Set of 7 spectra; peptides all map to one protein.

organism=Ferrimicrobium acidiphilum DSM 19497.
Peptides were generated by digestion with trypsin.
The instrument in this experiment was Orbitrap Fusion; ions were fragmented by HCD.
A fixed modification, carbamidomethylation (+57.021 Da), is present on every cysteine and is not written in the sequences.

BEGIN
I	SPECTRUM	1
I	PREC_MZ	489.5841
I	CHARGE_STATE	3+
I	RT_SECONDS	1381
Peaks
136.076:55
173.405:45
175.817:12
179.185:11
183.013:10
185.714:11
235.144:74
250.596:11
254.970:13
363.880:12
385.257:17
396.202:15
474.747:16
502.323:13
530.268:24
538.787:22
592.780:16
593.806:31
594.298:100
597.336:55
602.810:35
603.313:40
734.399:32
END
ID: YVQQVDHPDLPR
Probability correct: 99%
Next best: none
Fragment matches:
594.298,y(10)-NH3 2+
235.144,a(2)
136.076,imm(Y)
597.336,y(5)
603.313,y(10) 2+ isotope
602.810,y(10) 2+
734.399,y(6)
593.806,y(10)-H2O 2+
530.268,y(9)-NH3 2+
538.787,y(9) 2+
385.257,y(3)
474.747,y(8) 2+

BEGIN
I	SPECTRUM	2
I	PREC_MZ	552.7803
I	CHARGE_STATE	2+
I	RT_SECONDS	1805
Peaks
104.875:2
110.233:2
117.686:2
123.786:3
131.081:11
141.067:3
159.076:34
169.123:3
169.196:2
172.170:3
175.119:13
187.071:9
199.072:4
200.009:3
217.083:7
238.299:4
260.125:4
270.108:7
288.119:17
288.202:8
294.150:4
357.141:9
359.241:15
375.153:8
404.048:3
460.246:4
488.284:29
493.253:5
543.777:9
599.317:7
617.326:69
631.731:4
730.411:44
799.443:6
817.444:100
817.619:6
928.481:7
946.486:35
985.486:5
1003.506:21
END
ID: TGESLQ(deam)EALR
Probability correct: 99%
Next best: none
Fragment matches:
817.444,y(7)
617.326,y(5)
730.411,y(6)
946.486,y(8)
159.076,b(2)
488.284,y(4)
1003.506,y(9)
288.119,b(3)
359.241,y(3)
175.119,y(1)
131.081,a(2)
357.141,b(4)-H2O
543.777,parent-H2O 2+
187.071,int GE
375.153,b(4)
288.202,y(2)
270.108,b(3)-H2O
928.481,y(8)-H2O
217.083,int ES
599.317,y(5)-H2O
493.253,y(9)-H2O 2+
260.125,a(3)
199.072,int ES-H2O
141.067,b(2)-H2O

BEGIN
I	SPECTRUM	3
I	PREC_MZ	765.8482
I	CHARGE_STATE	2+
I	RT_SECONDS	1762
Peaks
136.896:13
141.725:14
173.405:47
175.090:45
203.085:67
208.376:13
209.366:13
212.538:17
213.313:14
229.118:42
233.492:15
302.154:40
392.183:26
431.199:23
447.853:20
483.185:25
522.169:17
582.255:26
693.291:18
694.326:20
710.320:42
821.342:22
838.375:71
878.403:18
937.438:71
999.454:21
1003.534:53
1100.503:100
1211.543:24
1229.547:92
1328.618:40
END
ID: AMVEYVQQVDHPD
Probability correct: 99%
Next best: none
Fragment matches:
1100.503,y(9)
1229.547,y(10)
937.438,y(8)
838.375,y(7)
203.085,b(2)
175.090,a(2)
710.320,y(6)
229.118,int VE
302.154,b(3)
1328.618,y(11)
392.183,int VEY
582.255,y(5)
483.185,y(4)
1211.543,y(10)-H2O
431.199,b(4)
821.342,y(7)-NH3
693.291,y(6)-NH3

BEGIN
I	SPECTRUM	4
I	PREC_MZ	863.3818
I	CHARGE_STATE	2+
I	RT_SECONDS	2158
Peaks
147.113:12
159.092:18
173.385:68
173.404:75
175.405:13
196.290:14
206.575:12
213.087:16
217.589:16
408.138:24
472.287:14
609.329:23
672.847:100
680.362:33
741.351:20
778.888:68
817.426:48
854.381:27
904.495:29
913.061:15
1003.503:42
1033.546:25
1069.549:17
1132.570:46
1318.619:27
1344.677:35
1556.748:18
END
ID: EDYWEWHAFDTVK
Probability correct: 99%
Next best: none
Fragment matches:
817.426,y(7)
1003.503,y(8)
680.362,y(6)
854.381,parent-H2O 2+
1318.619,y(10)
408.138,b(3)
609.329,y(5)
741.351,y(11) 2+
159.092,imm(W)
147.113,y(1)

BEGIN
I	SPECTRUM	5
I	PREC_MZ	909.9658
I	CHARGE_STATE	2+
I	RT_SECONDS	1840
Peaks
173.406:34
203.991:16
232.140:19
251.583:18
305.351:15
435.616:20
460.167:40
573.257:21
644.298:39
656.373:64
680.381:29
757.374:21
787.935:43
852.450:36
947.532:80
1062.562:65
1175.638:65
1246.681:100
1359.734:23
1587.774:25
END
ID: DESGAIALDYKPVVQ(deam)GR
Probability correct: 95%
Next best: none
Fragment matches:
1246.681,y(11)
947.532,y(8)
1175.638,y(10)
1062.562,y(9)
656.373,y(6)
787.935,y(15) 2+
460.167,b(5)
644.298,b(7)
852.450,y(16) 2+
680.381,y(12) 2+
1587.774,b(15)
573.257,b(6)
757.374,b(8)
232.140,y(2)

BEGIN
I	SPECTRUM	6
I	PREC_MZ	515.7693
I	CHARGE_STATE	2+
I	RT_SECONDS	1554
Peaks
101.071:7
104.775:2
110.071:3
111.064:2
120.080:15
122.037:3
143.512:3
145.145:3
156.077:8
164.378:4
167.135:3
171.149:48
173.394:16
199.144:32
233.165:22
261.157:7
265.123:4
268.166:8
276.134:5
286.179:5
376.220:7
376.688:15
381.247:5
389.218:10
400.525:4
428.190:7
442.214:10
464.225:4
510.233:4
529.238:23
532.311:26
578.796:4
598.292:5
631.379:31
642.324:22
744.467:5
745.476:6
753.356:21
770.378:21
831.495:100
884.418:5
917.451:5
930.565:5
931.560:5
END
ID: IFQITSNAH
Probability correct: 99%
Next best: none
Fragment matches:
529.238,y(5)
642.324,y(6)
233.165,a(2)
753.356,y(7)-NH3
770.378,y(7)
376.688,y(7)-H2O 2+
120.080,imm(F)
389.218,b(3)
156.077,y(1)
428.190,y(4)
101.071,imm(Q)
917.451,y(8)
265.123,y(5) 2+
110.071,imm(H)

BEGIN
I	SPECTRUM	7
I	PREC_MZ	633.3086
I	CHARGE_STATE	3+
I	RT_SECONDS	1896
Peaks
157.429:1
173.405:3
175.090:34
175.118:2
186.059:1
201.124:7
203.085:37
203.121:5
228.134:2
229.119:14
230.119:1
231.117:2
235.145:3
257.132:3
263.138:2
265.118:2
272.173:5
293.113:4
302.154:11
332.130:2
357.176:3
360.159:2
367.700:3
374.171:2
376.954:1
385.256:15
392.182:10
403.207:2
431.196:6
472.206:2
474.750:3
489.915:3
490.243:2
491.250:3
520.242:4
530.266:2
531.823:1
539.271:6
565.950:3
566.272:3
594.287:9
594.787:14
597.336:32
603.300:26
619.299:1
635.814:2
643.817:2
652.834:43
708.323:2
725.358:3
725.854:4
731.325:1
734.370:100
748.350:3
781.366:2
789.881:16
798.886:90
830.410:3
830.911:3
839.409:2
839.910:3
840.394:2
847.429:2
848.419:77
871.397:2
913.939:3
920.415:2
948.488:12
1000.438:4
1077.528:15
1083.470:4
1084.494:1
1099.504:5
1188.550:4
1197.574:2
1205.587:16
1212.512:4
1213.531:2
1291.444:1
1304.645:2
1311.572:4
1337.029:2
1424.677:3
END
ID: AMVEYVQQ(deam)VDHPDLPR
Probability correct: 99%
Next best: none
Fragment matches:
734.370,y(12) 2+
798.886,y(13) 2+
848.419,y(14) 2+
652.834,y(11) 2+
203.085,b(2)
175.090,a(2)
597.336,y(5)
603.300,y(10) 2+
1205.587,y(10)
789.881,y(13)-H2O 2+
1077.528,y(9)
385.256,y(3)
594.787,y(10)-NH3 2+
229.119,int VE
948.488,y(8)
302.154,b(3)
392.182,int VEY
594.287,y(10)-H2O 2+
201.124,int VE-CO
539.271,y(9) 2+
431.196,b(4)
272.173,y(2)
203.121,int MV-CO
293.113,int EY
725.854,y(12)-NH3 2+
520.242,int EYVQ
839.910,y(14)-NH3 2+
913.939,y(15) 2+
725.358,y(12)-H2O 2+
565.950,y(14) 3+
474.750,y(8) 2+
367.700,y(6) 2+
235.145,int YV-CO
491.250,int VEYV
357.176,int VQQ(deam)
175.118,y(1)
231.117,int MV
360.159,int MVE
839.409,y(14)-H2O 2+
228.134,int VQ
472.206,int QQ(deam)VD
265.118,int EY-CO
530.266,y(9)-H2O 2+
374.171,int VEY-H2O
263.138,int YV

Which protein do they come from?
Succinate dehydrogenase flavoprotein subunit (sdhA, A0A0D8FVX5).

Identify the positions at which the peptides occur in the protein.
EDYWEWHAFDTVK (61-73), IFQITSNAH (210-218), AMVEYVQQVDHPD (416-428), AMVEYVQQVDHPDLPR (416-431), YVQQVDHPDLPR (420-431), TGESLQEALR (473-482), DESGAIALDYKPVVQGR (559-575).

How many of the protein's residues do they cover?
11% (65 of 583 residues).